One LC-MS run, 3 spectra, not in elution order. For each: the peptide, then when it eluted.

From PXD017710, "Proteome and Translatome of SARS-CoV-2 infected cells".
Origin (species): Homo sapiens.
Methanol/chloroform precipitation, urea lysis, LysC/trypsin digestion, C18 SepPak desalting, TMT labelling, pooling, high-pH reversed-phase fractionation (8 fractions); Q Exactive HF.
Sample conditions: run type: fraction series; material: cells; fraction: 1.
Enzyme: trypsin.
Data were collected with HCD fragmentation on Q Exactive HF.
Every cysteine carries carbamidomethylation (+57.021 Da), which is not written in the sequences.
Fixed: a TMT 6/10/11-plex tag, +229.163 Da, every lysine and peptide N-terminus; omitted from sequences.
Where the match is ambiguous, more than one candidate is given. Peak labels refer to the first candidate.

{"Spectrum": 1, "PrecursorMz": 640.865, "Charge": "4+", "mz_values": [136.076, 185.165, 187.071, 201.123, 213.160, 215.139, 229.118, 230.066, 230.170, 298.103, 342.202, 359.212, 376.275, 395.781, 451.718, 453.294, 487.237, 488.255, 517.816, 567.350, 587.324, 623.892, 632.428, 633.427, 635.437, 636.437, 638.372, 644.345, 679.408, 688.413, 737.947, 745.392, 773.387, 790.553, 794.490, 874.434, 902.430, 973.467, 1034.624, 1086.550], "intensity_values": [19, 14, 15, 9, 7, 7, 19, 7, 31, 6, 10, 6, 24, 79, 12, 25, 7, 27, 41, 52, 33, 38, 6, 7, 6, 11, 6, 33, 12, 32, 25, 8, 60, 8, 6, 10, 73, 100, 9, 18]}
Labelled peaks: 376.28 y(1) | 790.55 y(3) | 395.78 y(3)++ | 453.29 y(4)++ | 1034.62 y(5) | 517.82 y(5)++ | 567.35 y(6)++ | 623.89 y(7)++ | 688.41 y(8)++ | 737.95 y(9)++ | 794.49 y(10)++ | 359.21 b(1) | 488.26 b(2) | 587.32 b(3) | 644.35 b(4) | 773.39 b(5) | 902.43 b(6) | 973.47 b(7) | 1086.55 b(8) | 679.41 y(8)-H2O++ | 745.39 a(5) | 874.43 a(6) | 185.17 int(IV-CO) | 187.07 int(GE) | 201.12 int(EV-CO) | 213.16 int(IV) | 229.12 int(EV) | 342.20 int(IVE) | 230.17 whole tag
Candidate peptides:
* EEVGEEAIVELVEN(deam)GKK (confident)
RT: 121.8 min

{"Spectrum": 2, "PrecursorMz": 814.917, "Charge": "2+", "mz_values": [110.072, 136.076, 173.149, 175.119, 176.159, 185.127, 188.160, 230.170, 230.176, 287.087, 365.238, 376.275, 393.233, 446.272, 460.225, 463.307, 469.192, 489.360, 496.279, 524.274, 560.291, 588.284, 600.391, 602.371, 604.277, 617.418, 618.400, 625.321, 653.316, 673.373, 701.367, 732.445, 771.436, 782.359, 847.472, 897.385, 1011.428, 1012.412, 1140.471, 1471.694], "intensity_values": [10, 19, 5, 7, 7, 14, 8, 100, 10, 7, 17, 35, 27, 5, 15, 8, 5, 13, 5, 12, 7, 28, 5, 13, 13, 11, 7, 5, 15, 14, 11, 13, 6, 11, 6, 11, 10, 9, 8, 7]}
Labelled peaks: 376.28 y(1) | 489.36 y(2) | 617.42 y(3) | 732.45 y(4) | 847.47 y(5) | 393.23 b(1) | 524.27 b(2) | 653.32 b(3) | 782.36 b(4) | 897.39 b(5) | 1012.41 b(6) | 1140.47 b(7) | 600.39 y(3)-NH3 | 365.24 a(1) | 496.28 a(2) | 625.32 a(3) | 136.08 imm Y | 230.17 whole tag
Candidate peptides:
* YMEEN(deam)DQLK (confident)
RT: 53.8 min

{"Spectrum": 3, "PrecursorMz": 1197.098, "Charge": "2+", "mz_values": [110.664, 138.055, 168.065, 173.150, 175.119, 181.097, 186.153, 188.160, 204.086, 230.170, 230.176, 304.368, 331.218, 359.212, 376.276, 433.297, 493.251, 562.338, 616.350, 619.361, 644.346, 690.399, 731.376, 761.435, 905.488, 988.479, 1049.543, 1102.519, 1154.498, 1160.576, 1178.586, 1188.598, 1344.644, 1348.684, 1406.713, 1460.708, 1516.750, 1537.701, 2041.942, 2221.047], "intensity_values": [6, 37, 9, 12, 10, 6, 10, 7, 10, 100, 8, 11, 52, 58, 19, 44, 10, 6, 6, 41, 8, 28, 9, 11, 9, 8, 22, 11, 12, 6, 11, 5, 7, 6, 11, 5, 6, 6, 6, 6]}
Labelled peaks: 376.28 y(1) | 433.30 y(2) | 562.34 y(3) | 619.36 y(4) | 690.40 y(5) | 761.44 y(6) | 905.49 y(8) | 1049.54 y(10) | 1178.59 y(11) | 1348.68 y(13) | 359.21 b(1) | 644.35 b(4) | 731.38 b(5) | 988.48 b(7) | 1102.52 b(9) | 1344.64 b(11) | 1160.58 y(11)-H2O | 1516.75 y(15)-NH3 | 331.22 a(1) | 616.35 a(4) | 230.17 whole tag
Candidate peptides:
* EPTSSEQGGLEGSGSAAGEGK (confident)
RT: 35.6 min